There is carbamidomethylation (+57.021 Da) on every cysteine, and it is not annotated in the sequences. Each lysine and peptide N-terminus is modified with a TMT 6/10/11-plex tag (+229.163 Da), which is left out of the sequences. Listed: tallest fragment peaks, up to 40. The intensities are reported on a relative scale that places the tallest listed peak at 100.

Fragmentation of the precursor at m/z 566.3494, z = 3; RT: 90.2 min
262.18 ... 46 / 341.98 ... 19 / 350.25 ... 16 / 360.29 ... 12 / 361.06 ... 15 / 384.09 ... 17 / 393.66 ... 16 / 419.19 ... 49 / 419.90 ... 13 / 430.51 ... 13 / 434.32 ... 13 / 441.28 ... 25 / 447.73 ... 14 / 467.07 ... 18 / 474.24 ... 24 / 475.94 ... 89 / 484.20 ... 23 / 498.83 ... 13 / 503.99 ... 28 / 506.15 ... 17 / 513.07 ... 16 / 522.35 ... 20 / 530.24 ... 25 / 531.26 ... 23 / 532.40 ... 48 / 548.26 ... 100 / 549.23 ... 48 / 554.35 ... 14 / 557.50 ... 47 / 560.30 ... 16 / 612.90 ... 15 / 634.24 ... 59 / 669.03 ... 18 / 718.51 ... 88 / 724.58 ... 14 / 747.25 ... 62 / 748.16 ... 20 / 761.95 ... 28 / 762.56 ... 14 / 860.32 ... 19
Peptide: VPALNLLICLVSR, 0.99
Modified residues: only the fixed ones; Theoretical neutral mass: 1696.0272 Da; Precursor error: -0.5 ppm; Explained intensity: 51%; Cleavages seen: 8 of 12; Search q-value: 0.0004; Protein match: Gem-associated protein 2 (GEMIN2, O14893); Residues: 256-268; Organism: Homo sapiens
Interpreted peaks: 262.18 (y2), 361.06 (y3), 419.19 (b6²⁺), 474.24 (y4), 475.94 (b7²⁺), 532.40 (b8²⁺), 560.30 (precursor-H2O³⁺), 634.24 (y5), 669.03 (b10²⁺), 718.51 (b11²⁺), 724.58 (b5), 747.25 (y6), 748.16 (y6 iso1), 761.95 (b12²⁺), 860.32 (y7)

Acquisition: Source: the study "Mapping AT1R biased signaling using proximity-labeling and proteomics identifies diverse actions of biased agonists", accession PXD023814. The sample was sourced from Homo sapiens. Recorded for this sample: material: cells (streptavidin-enriched proximity-labeled proteins); genotype: doxycycline-inducible AT1R-APEX overexpression; extract: biotin-streptavidin enrichment; method: TMT multiplexed labeling, Orbitrap. The protease here was trypsin. The fragmentation method was CID. The fragment scans are low resolution (about ±0.5 m/z).